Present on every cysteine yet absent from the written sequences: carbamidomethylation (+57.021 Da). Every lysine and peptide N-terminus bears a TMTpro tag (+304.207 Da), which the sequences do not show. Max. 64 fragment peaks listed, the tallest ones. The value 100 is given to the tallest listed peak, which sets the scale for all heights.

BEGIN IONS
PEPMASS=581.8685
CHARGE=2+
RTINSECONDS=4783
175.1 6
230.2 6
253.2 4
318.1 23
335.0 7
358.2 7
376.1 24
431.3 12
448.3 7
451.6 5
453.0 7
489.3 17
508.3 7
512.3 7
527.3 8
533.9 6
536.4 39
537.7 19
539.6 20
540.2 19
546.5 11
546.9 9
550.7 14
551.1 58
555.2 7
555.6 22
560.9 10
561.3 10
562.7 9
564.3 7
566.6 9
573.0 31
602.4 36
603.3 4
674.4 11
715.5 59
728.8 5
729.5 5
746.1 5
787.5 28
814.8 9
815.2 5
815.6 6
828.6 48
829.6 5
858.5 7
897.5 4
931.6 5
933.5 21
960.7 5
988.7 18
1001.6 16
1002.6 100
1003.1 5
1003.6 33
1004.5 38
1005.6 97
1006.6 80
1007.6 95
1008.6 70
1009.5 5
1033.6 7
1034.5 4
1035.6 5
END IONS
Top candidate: ALLLICR
Posterior probability: 0.75
Could also be: ALLLLCR - 0.25
The I/L forms fit the peaks equally well.
Peak assignments for the leading candidate: 715.5 (b4); 828.6 (b5); 602.4 (b3); 573.0 (parent-18^2+); 787.5 (y6); 376.1 (b1); 318.1 (y2-17); 988.7 (b6); 489.3 (b2); 674.4 (y5); 561.3 (y4); 448.3 (y3); 335.0 (y2); 175.1 (y1); 829.6 (b5 M+1); 603.3 (b3 M+1)

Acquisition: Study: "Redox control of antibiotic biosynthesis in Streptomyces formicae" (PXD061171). Species: Streptomyces formicae. For digestion, trypsin was used. Fragmentation: CID; instrument: Orbitrap Eclipse. Fragment tolerance: 0.5 m/z.